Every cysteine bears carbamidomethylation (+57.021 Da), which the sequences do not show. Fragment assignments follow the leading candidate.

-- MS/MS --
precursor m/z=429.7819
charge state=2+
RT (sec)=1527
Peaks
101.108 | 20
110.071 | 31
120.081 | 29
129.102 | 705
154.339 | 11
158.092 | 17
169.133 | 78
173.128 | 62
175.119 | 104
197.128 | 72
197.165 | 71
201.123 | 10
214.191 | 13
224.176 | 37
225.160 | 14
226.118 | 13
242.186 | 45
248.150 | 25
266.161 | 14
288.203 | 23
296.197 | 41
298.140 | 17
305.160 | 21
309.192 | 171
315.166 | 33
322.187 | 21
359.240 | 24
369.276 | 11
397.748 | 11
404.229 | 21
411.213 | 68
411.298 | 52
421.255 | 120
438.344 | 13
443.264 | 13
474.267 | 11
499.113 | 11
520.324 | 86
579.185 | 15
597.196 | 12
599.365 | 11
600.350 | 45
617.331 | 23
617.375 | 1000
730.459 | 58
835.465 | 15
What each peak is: {"y1": 175.119, "y2": 322.187, "y3": 421.255, "y4": 520.324, "y5": 617.375, "y5++": 309.192, "y6": 730.459, "b2": 242.186, "y1-NH3": 158.092, "y2-NH3": 305.160, "y3-NH3": 404.229, "y5-NH3": 600.350, "b2-H2O": 224.176, "b2-NH3": 225.160, "a1": 101.108, "a2": 214.191, "internal-PV-CO": 169.133, "internal-PV": 197.128, "internal-PVV": 296.197, "internal-PVVF": 443.264, "immonium F": 120.081}
What it could be:
1. KIPVVFR	secure
Mods: none; Elemental formula: C42H71N11O8; Calculated monoisotopic mass: 857.5487 Da; Mass error: +0.6 ppm; Protein match: S-formylglutathione hydrolase (ESD, P10768); Position in protein: 247-253; Protein's organism: Homo sapiens; Precursor neutral mass: 857.549 Da; Residues the ladder does not order: none

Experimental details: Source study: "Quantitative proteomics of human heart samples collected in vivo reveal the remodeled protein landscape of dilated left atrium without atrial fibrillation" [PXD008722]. The sample was taken from Homo sapiens. Experimental condition: material: right atrium biopsy; clinical group: mitral valve regurgitation; fraction: 6. The protease here was trypsin. Acquired on Q Exactive with HCD.